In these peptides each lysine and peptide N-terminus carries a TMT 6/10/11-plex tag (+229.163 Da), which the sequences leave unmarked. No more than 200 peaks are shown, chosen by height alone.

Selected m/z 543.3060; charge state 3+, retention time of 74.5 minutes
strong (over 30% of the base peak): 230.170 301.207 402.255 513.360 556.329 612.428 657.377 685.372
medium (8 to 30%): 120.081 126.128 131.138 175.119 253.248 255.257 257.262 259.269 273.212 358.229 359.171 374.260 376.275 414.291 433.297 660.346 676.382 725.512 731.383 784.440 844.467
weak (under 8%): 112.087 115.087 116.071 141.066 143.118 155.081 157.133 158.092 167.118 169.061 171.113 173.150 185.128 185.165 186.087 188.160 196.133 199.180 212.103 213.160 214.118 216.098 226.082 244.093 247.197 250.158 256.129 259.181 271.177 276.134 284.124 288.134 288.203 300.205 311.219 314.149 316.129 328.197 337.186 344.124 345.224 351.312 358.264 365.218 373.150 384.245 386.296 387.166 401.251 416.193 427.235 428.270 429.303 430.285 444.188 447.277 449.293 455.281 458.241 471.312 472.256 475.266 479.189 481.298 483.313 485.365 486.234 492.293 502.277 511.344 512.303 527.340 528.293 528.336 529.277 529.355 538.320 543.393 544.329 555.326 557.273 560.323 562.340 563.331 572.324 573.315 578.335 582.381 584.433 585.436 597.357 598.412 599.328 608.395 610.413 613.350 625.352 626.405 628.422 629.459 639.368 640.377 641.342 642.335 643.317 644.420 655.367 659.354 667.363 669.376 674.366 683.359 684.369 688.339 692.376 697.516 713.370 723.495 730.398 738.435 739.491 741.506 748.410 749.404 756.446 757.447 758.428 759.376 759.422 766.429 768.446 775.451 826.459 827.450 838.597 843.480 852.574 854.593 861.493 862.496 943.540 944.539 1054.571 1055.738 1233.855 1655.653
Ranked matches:
1) ATPGEVLAN[Ammonia-loss]AFGLR - likely
Ion assignments: 685.372: b5+, 402.255: b2+, 301.207: b1+, 657.377: a5+, 230.170: tag ion, 556.329: b4+, 731.383: y7+, 784.440: b6+, 175.119: y1+, 844.467: y8+, 131.138: reporter ion, 273.212: a1+, 126.128: reporter ion, 660.346: y6+, 374.260: a2+, 120.081: imm. F, 756.446: a6+, 158.092: y1-NH3+, 185.165: internal VL-CO, 563.331: y5+, 284.124: internal PGE, 328.197: y3-NH3+, 345.224: y3+, 373.150: internal N[Ammonia-loss]AFG, 384.245: b2-H2O+, 316.129: internal N[Ammonia-loss]AF, 471.312: a3+, 492.293: y4+, 143.118: internal GL-CO, 271.177: y2-NH3+, 213.160: internal VL, 112.087: imm. R-NH3, 766.429: b6-H2O+, 157.133: internal LA-CO, 528.336: a4+, 667.363: b5-H2O+, 643.317: y6-NH3+, 171.113: internal GL, 155.081: internal PG, 185.128: internal LA, 387.166: internal AN[Ammonia-loss]AF, 256.129: internal TPG, 943.540: y9+, 288.203: y2+, 276.134: internal AFG, 141.066: internal AN[Ammonia-loss]-CO, 169.061: internal AN[Ammonia-loss], 475.266: y4-NH3+, 481.298: b3-H2O+, 538.320: b4-H2O+, 1054.571: y10-H2O+, 757.447: a6+ M+1, 944.539: y9+ M+1

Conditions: Biological source: Lathyrus oleraceus subsp. oleraceus. Recorded for this sample: material: seed protein isolate. The enzyme used for digestion was trypsin. What were the spectra measured on? Q Exactive.